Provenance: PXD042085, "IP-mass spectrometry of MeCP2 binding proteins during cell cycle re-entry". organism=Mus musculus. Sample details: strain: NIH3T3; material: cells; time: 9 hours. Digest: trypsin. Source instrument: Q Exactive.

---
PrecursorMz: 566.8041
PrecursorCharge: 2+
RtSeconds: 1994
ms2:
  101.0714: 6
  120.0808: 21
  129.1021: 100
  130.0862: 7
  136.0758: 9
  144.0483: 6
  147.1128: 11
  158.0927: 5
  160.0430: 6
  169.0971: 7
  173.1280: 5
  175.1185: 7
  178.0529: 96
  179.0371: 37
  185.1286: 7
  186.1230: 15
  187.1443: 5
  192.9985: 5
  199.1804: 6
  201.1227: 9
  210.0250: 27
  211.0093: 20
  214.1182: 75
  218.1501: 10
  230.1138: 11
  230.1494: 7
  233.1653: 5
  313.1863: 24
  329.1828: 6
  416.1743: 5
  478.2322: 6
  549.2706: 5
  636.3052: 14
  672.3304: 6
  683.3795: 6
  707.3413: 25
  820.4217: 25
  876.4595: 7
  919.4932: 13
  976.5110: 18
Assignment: [Carbamidomethyl]-VGVLAASMEAK (highly likely, 85%)
Modified residues: carbamidomethylation on the N-terminus
Elemental formula: C48H85N13O16S
Theoretical neutral mass: 1131.5958 Da
Error: -1.9 ppm
Bonds covered: 8 of 10
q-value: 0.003
From protein: LIM domain and actin-binding protein 1 (Lima1, Q9ERG0)
Protein positions: 499-509
Neutral mass: 1131.594 Da
Order not shown by the fragments: A6-S7, M8-E9
Identified fragments: 147.1128: y1; 218.1501: y2; 478.2322: y4; 636.3052: y6; 707.3413: y7; 820.4217: y8; 919.4932: y9; 976.5110: y10; 214.1182: b2; 313.1863: b3; 130.0862: y1-NH3; 201.1227: y2-NH3; 329.1828: y3-H2O; 129.1021: a1; 186.1230: a2; 185.1286: int(LA); 230.1138: int(AAS)